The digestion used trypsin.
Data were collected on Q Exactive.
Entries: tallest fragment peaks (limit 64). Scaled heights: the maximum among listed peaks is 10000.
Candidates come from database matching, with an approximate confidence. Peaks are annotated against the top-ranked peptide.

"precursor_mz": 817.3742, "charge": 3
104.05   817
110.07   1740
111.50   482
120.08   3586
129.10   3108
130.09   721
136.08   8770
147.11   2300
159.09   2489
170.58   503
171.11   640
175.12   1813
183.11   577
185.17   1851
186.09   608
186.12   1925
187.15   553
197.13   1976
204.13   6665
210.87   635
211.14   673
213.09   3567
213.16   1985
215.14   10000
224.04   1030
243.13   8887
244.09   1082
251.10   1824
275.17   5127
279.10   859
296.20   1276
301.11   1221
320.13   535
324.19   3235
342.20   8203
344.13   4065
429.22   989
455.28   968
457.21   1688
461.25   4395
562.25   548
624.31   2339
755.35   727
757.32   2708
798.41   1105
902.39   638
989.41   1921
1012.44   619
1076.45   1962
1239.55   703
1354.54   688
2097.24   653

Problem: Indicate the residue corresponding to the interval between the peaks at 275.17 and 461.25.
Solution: The two peaks differ by 186.08; this matches tryptophan (W), residue mass 186.08.

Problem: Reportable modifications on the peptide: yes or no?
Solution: Yes, report oxidation on M15.

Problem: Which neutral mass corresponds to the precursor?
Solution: It is 2449.101 Da, since (m/z − 1.00728) × 3 gives that value.

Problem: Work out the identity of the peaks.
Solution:
104.05	immonium M
129.10	y1-H2O
130.09	y1-NH3
136.08	immonium Y
147.11	y1
159.09	immonium W
171.11	internal LG
185.17	internal IV-CO
186.09	internal GQ
186.12	y2-H2O
204.13	y2
211.14	internal LP
213.09	internal PD
213.16	internal IV
215.14	a2
243.13	b2
244.09	internal QD
251.10	internal YS
275.17	y3
279.10	internal DY
301.11	internal GQD
324.19	b3-H2O
342.20	b3
344.13	internal PDM
455.28	b4
457.21	internal LPDM
461.25	y4
624.31	y5
755.35	y6
798.41	b7
902.39	y7
989.41	y8
1076.45	y9
1354.54	y11

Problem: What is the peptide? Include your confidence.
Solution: EIVLPDMLGQDYSSM[Oxidation]MYWAGK
How sure: very likely, 95%
Not ruled out: EIVLPDMLGQDYSSMM[Oxidation]YWAGK (long shot, 5%)

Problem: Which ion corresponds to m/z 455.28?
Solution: The annotation at m/z 455.28 is b4, which stands for the first 4 residues (EIVL), charge 1+.

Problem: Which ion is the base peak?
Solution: You are looking at a2 at m/z 215.14, which corresponds to the first 2 residues (EI), charge 1+, minus CO.

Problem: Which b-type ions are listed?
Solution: b2, b3, b4 and b7.

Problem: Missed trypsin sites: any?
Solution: None were missed.